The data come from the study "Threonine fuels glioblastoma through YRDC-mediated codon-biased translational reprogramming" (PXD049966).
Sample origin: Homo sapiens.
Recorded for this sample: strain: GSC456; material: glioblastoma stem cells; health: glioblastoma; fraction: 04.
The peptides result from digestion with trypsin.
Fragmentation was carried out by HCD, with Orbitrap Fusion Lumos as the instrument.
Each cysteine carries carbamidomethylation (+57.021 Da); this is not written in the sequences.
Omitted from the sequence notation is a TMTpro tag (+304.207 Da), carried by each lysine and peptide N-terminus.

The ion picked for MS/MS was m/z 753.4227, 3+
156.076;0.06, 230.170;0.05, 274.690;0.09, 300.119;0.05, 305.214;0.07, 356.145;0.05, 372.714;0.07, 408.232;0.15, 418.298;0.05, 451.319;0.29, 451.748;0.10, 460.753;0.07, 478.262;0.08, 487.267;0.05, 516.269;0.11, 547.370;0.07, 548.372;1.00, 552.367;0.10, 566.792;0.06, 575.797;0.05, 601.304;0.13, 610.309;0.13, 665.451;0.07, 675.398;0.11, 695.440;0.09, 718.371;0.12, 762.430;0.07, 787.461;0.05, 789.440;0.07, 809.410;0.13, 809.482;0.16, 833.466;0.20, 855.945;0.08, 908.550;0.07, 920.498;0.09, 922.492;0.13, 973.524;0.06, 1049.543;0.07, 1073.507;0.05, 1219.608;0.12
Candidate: ELQSASETSLVNFPK (0.98)
Modifications: only the fixed ones
Molecular formula: C88[13C]14H166N20[15N]4O32
Monoisotopic mass: 2257.2451 Da
Precursor mass error: +0.5 ppm
Backbone bonds with an ion: 10 of 14
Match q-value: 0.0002
From protein: Chromodomain-helicase-DNA-binding protein 9 (CHD9, Q3L8U1)
Position in protein: 2388-2402
Annotated peaks: 451.319 is y(1)+, 548.372 is y(2)+, 274.690 is y(2)++, 695.440 is y(3)+, 809.482 is y(4)+, 908.550 is y(5)+, 675.398 is b(3)+, 762.430 is b(4)+, 833.466 is b(5)+, 920.498 is b(6)+, 1049.543 is b(7)+, 1219.608 is b(9)-H2O+, 305.214 is whole tag